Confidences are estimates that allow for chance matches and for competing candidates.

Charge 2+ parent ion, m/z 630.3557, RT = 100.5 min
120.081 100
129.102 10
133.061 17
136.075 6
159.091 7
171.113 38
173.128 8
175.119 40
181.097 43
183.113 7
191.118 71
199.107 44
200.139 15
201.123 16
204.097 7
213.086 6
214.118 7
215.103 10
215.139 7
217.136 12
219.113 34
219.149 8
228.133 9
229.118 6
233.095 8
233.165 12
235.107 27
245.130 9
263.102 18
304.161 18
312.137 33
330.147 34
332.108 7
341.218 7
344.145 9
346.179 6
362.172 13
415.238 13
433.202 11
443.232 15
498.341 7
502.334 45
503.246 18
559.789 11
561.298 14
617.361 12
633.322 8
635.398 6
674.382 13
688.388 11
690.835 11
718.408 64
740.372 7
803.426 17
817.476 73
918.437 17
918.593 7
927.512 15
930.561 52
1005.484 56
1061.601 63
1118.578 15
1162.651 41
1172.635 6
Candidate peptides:
- PTMLVTDLTLR [99%]
PTMs: none
Calculated monoisotopic mass: 1258.6955 Da
Precursor mass error: +1.1 ppm
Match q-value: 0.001
Order taken from the database: L8-L10
Matched peaks:
171.113,a2+
173.128,VT-CO internal
175.119,y1+
181.097,b2-H2O+
183.113,VT-H2O internal
199.107,b2+
201.123,VT internal
215.139,LT internal
217.136,ML-CO internal
229.118,DL internal
233.095,TM internal
245.130,ML internal
312.137,b3-H2O+
330.147,b3+
346.179,TML internal
415.238,a4+
443.232,b4+
502.334,y4+
617.361,y5+
718.408,y6+
817.476,y7+
930.561,y8+
1061.601,y9+
1162.651,y10+

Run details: The proteins were cleaved with trypsin. These are HCD spectra acquired on Q Exactive.